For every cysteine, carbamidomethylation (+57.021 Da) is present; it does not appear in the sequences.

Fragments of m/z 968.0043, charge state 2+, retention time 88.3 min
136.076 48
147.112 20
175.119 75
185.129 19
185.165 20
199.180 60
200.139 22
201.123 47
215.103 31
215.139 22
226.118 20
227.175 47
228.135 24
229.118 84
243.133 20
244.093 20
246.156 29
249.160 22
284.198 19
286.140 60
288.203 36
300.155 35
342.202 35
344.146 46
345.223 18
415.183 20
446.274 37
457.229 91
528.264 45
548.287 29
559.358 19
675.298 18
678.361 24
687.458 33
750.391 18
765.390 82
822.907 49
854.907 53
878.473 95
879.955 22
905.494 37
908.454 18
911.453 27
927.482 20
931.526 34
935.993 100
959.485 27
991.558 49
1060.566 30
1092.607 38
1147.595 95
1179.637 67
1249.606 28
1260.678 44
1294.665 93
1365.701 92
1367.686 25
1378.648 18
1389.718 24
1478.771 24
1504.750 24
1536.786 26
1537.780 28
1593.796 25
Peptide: IDIDLADSTILSNFEIR
Conf.: 99%
Competing matches: n/a
Measured neutral mass: 1933.994 Da; Residues the ladder does not order: I1-D2, N13-E15
Ions assigned:
136.076 48 ?
147.112 20 ?
175.119 75 y1
185.129 19 internal-LA
185.165 20 ?
199.180 60 internal-IL-CO
200.139 22 ?
201.123 47 a2
215.103 31 ?
215.139 22 internal-TI
226.118 20 ?
227.175 47 internal-IL
228.135 24 ?
229.118 84 b2
243.133 20 internal-EI
244.093 20 ?
246.156 29 ?
249.160 22 ?
284.198 19 ?
286.140 60 ?
288.203 36 y2
300.155 35 internal-DLA
342.202 35 b3
344.146 46 internal-DID
345.223 18 ?
415.183 20 internal-DLAD
446.274 37 ?
457.229 91 b4
528.264 45 ?
548.287 29 ?
559.358 19 ?
675.298 18 ?
678.361 24 y5
687.458 33 ?
750.391 18 ?
765.390 82 y6
822.907 49 ?
854.907 53 ?
878.473 95 y7
879.955 22 ?
905.494 37 ?
908.454 18 ?
911.453 27 ?
927.482 20 ?
931.526 34 ?
935.993 100 ?
959.485 27 ?
991.558 49 y8
1060.566 30 ?
1092.607 38 y9
1147.595 95 ?
1179.637 67 y10
1249.606 28 ?
1260.678 44 ?
1294.665 93 y11
1365.701 92 y12
1367.686 25 ?
1378.648 18 ?
1389.718 24 ?
1478.771 24 ?
1504.750 24 ?
1536.786 26 ?
1537.780 28 ?
1593.796 25 ?

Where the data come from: The sample analysed here came from Nasonia vitripennis. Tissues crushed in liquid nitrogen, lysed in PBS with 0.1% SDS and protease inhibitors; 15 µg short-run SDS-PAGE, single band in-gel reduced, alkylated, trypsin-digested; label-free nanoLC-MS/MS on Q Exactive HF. The peptides come from proteins digested with trypsin. Acquisition instrument: Q Exactive HF.